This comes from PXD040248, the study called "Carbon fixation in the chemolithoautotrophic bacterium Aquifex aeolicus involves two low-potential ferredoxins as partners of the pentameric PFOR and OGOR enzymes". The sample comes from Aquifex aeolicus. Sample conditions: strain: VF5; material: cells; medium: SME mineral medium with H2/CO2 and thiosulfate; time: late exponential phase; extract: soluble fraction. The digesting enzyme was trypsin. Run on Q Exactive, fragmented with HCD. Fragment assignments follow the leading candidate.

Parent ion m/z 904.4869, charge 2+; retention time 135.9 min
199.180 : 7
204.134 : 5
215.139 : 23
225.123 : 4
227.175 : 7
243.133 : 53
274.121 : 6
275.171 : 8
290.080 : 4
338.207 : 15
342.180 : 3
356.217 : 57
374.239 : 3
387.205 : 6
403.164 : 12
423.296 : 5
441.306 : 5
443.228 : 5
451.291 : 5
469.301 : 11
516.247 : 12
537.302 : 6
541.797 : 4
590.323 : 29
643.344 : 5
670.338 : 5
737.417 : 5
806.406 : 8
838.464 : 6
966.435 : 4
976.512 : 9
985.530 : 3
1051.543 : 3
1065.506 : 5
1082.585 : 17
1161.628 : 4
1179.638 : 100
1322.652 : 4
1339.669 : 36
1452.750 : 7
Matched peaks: {"int(IL-CO)": 199.180, "y(2)": 204.134, "a(2)": 215.139, "b(2)-H2O": 225.123, "int(IL)": 227.175, "b(2)": 243.133, "int(IC[+57.0215])": 274.121, "y(3)": 275.171, "b(3)-H2O": 338.207, "int(PPF)": 342.180, "b(3)": 356.217, "y(4)": 374.239, "int(LIC[+57.0215])": 387.205, "a(4)": 441.306, "int(PPFT)": 443.228, "b(4)-H2O": 451.291, "b(4)": 469.301, "y(5)": 537.302, "y(10)++": 541.797, "y(11)++": 590.323, "int(PPFTSL)": 643.344, "y(12)++": 670.338, "y(7)": 737.417, "y(8)": 838.464, "y(9)": 985.530, "y(10)": 1082.585, "y(11)-H2O": 1161.628, "y(11)": 1179.638, "y(12)-NH3": 1322.652, "y(12)": 1339.669, "y(13)": 1452.750}
Putative peptide: EILIC[+57.0215]PPFTSLYVAGK (0.99)
Calculated mass: 1806.9590 Da
Precursor mass error: +0.1 ppm
Intensity explained: 88%
Cleavages seen: 12 of 15
Protein: Triosephosphate isomerase (tpiA, O66686)
Residues: 36-51
Species: Aquifex aeolicus